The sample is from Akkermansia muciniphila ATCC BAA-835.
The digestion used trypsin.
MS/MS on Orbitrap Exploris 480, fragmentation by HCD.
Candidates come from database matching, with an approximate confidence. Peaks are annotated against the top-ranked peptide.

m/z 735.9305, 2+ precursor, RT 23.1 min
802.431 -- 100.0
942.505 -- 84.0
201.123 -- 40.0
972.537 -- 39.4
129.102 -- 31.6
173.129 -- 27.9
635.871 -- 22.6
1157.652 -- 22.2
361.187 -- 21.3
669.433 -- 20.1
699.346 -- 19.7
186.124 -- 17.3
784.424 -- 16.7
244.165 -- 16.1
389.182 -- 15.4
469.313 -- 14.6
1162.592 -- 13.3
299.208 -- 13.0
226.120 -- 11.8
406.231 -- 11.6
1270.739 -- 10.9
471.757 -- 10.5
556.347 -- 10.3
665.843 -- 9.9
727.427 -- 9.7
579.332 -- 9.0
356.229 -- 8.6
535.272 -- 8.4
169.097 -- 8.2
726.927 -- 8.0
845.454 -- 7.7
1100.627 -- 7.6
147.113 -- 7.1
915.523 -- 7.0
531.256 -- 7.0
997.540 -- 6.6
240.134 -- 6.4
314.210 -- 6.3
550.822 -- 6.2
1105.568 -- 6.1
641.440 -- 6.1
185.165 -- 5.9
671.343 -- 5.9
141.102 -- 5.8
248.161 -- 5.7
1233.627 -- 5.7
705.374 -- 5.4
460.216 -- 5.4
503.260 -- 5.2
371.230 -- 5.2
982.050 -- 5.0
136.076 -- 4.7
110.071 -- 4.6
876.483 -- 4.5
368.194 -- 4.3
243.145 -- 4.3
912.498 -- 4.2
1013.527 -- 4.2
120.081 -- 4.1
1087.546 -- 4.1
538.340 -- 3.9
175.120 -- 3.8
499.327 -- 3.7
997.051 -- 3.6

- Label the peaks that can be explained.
  - y(1)+ +K, 147.11
- y(2)+ +T, 248.16
- y(4)+ +GT, 406.23
- y(5)+ +E, 535.27
- y(7)+ +GI, 705.37
- y(8)+ +P, 802.43
- y(9)+ +I, 915.52
- y(10)+ +G, 972.54
- y(11)+ +K, 1100.63
- y(11)++, 550.82
- y(12)+ +G, 1157.65
- y(12)++, 579.33
- y(13)+ +I, 1270.74
- y(13)++, 635.87
- b(2)+ +TV, 201.12
- b(3)+ +I, 314.21
- b(4)+ +G, 371.23
- b(5)+ +K, 499.33
- b(6)+ +G, 556.35
- b(7)+ +I, 669.43
- y(1)-H2O+, 129.10
- y(8)-H2O+, 784.42
- b(6)-H2O+, 538.34
- a(2)+, 173.13
- a(7)+, 641.44
- p-H2O++, 726.93
- p-NH3++, 727.43
- int GK, 186.12
- int GKG, 243.15
- int IGK, 299.21
- int IGKG, 356.23

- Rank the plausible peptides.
  1. TVIGKGIPGIEGTTK	near certain, 99%
Another precursor seems to contribute: AAPAGYPPNYGGIPK (2+), giving b(3)+ 240.13, y(2)+ 244.17, b(5)+ 368.19, b(6)+ 531.26, y(8)+ 845.45, y(9)+ 942.51, y(10)+ 1105.57, y(11)+ 1162.59, y(12)+ 1233.63